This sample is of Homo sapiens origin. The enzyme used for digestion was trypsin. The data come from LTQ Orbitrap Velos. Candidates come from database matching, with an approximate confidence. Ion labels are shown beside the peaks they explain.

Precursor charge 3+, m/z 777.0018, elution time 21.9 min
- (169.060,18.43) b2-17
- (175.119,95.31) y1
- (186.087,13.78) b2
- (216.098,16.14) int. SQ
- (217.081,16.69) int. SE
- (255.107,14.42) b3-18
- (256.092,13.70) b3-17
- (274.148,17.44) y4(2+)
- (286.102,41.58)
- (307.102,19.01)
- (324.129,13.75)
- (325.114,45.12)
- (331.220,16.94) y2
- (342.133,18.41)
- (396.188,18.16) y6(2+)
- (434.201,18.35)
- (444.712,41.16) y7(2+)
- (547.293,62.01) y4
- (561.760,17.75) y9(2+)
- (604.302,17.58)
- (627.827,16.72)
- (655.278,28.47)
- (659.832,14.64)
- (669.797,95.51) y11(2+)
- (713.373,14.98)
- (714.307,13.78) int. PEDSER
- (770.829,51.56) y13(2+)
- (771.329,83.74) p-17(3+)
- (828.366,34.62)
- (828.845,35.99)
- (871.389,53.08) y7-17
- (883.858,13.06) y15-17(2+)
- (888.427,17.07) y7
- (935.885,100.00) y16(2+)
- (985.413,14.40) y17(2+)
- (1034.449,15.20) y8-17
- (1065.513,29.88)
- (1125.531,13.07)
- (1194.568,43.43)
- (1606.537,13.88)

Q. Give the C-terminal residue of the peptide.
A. The residue is arginine (R).

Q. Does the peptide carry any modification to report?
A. No, none to report.

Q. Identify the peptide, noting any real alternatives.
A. {"QGSSVSQDSDSEAYPEDSERR": 0.90}

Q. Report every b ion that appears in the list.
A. b2.

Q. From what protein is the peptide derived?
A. Filaggrin (FLG, P20930), residues 3859 to 3879.

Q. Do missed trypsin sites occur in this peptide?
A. The enzyme failed to cut after R20, giving a count of 1.

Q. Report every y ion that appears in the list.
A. y1, y2, y4, y6, y7, y9, y11, y13, y16 and y17.